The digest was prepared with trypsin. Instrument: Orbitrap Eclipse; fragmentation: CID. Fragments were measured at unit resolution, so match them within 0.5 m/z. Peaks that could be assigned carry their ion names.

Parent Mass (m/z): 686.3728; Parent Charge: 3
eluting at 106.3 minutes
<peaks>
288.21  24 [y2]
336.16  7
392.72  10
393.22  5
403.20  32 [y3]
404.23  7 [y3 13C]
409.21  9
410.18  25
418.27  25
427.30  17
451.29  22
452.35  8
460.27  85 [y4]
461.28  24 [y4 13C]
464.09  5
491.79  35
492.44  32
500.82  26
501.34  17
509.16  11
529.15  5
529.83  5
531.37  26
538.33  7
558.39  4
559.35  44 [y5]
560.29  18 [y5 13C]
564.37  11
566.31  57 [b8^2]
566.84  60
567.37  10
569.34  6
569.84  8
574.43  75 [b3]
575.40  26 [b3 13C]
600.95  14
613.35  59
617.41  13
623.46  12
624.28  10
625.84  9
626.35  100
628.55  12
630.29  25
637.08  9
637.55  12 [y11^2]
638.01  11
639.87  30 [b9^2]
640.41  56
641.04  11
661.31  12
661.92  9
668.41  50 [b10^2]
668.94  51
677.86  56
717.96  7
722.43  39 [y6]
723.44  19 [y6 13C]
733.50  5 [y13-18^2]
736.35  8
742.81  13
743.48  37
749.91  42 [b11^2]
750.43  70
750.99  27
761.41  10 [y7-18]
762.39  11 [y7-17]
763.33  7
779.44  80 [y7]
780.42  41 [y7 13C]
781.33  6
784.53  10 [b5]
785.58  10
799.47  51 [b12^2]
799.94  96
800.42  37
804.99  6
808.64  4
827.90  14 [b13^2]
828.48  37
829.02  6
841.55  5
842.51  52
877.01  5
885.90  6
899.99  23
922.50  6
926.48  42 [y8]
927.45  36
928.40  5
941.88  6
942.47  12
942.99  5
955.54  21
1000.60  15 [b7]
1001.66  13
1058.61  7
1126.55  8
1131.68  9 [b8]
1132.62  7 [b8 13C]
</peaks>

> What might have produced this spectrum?
- [TMTpro]-GLVPLSEMFGYVGDLR, 99%

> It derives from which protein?
Elongation factor G (fusA, A0ABY3WDV1), residues 659 to 674.

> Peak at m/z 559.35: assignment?
That's y5 at m/z 559.35, in other words the last 5 residues (VGDLR), charge 1+.

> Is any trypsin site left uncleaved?
It has none.

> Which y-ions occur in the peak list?
y2, y3, y4, y5, y6, y7, y8 and y11.